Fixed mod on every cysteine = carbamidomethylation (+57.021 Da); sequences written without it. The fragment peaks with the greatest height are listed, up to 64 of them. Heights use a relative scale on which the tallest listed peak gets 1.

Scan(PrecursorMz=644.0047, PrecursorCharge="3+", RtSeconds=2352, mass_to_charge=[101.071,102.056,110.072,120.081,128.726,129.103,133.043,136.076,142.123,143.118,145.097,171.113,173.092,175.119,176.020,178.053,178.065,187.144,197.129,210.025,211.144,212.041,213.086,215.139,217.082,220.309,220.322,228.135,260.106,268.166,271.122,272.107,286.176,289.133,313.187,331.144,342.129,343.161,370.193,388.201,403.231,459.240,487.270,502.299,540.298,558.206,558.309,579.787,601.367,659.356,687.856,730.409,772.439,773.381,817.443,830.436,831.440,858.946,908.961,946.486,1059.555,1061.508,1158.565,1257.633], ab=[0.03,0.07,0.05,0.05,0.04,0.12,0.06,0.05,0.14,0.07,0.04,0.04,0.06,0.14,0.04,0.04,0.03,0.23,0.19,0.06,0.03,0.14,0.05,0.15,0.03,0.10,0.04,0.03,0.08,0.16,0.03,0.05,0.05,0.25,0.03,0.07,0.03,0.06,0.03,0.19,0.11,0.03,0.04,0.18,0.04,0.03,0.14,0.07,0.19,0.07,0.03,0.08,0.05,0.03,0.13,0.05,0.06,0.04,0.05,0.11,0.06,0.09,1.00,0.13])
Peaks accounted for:
| m/z | ion |
|---|---|
| 175.12 | y1 +R |
| 403.23 | y3 +VE |
| 502.30 | y4 +V |
| 601.37 | y5 +V |
| 730.41 | y6 +E |
| 817.44 | y7 +S |
| 946.49 | y8 +E |
| 1061.51 | y9 +D |
| 1158.57 | y10 +P |
| 579.79 | y10^2 |
| 1257.63 | y11 +V |
| 773.38 | y13^2 +CK |
| 908.96 | y16^2 +TAV |
| 215.14 | b2 +IT |
| 286.18 | b3 +A |
| 772.44 | b7 |
| 197.13 | b2-18 |
| 268.17 | b3-18 |
| 187.14 | a2 |
| 143.12 | internal-AV-28 |
| 145.10 | internal-TA-28 |
| 171.11 | internal-AV |
| 173.09 | internal-TA |
| 213.09 | internal-PD |
| 217.08 | internal-ES |
| 260.11 | internal-VC |
| 289.13 | internal-CK |
| 331.14 | internal-AVC |
| 342.13 | internal-PDE |
| 388.20 | internal-VCK |
| 459.24 | internal-AVCK |
| 487.27 | internal-VCKV |
| 558.21 | internal-PDESE |
| 102.06 | imm(E) |
| 133.04 | imm(C(cam)) |
Leading candidate: ITAVCKVPDESEVVVER
Reliability: confident
Other candidates: none
Molecular formula: C82H140N22O29S
Calculated monoisotopic mass: 1928.9877 Da
Mass error: +2.4 ppm
Explained intensity: 72%
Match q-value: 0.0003
Source protein: Protein-glutamine gamma-glutamyltransferase E (TGM3, Q08188)
Residues: 572-588
Stretches of unproven order: C5-K6, V15-E16

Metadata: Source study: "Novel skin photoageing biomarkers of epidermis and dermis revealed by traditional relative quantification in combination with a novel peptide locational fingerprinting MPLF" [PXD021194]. The material is from Homo sapiens. Sample conditions: material: skin epidermis. The digesting enzyme was trypsin. Fragment spectra were generated by HCD and measured on Q Exactive.